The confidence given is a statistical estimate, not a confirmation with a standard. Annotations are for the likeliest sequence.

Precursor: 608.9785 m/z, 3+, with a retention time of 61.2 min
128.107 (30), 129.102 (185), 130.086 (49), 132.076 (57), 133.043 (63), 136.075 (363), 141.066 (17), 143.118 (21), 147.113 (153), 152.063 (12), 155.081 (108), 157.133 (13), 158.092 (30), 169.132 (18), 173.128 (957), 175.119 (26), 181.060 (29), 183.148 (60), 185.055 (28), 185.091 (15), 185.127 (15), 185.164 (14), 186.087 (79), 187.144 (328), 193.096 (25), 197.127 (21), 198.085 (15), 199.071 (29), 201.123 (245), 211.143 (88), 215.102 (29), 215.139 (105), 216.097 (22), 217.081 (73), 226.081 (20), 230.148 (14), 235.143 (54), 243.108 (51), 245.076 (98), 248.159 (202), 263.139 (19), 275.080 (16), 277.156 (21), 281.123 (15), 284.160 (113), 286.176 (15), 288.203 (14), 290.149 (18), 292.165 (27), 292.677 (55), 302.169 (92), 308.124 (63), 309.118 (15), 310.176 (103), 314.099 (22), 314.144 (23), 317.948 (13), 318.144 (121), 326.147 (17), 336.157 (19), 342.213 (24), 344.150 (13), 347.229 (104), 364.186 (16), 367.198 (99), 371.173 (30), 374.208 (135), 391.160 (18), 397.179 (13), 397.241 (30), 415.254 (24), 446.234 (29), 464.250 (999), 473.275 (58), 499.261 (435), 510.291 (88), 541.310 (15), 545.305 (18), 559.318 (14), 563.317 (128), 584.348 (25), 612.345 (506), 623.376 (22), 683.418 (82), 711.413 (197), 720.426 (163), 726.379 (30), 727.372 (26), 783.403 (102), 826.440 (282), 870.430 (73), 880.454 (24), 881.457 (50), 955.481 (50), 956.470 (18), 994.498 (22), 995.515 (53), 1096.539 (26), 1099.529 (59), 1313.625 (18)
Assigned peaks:
mz,ion
147.113,y1 +K
310.176,y2 +Y
367.198,y3 +G
464.250,y4 +P
563.317,y5 +V
726.379,y6 +Y
783.403,y7 +G
870.430,y8 +S
499.261,b5
612.345,b6 +L
711.413,b7 +V
826.440,b8 +D
955.481,b9 +E
1099.529,b11 +SG
129.102,y1-H2O
130.086,y1-NH3
292.165,y2-H2O
584.348,a6
683.418,a7
155.081,internal PG
169.132,internal VP-CO
197.127,internal VP
199.071,internal ES-H2O
215.102,internal VD
217.081,internal ES
235.143,internal YV-CO
245.076,internal DE
263.139,internal YV
308.124,internal SGY
318.144,internal PGY
136.075,imm. Y
Sequence: AGRVDLVDESGYVPGYK 99%
Modified residues: none
Monoisotopic mass: 1823.9054 Da
Precursor error: +4.5 ppm
Cleavages seen: 12 of 16
Protein match: Tubulin polymerization promoting protein (TPPP, A0ABI7VPM0)
Residues: 216-232
Species: Felis catus
Observed mass: 1823.914 Da
Order taken from the database: A1-D5

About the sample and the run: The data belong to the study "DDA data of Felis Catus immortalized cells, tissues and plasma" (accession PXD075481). The biological source of the sample is Felis catus. Resource study building a PeptideAtlas of the domestic cat proteome from immortalized feline cell lines, several tissues and serum using DDA proteomics. Tissues come from a single healthy cat, acquired as technical replicate runs; the aim is identification coverage, not comparison between groups. Tissue homogenized in 8 M urea, reduced (TCEP), alkylated (iodoacetamide), trypsin digested, C18 cleaned; nanoLC DDA on Q Exactive HF, mostly 4 h gradients, three replicate runs per tissue. Sample conditions: material: brain tissue; health: healthy. The digest was prepared with trypsin. Note that the data were acquired on Q Exactive HF with HCD fragmentation.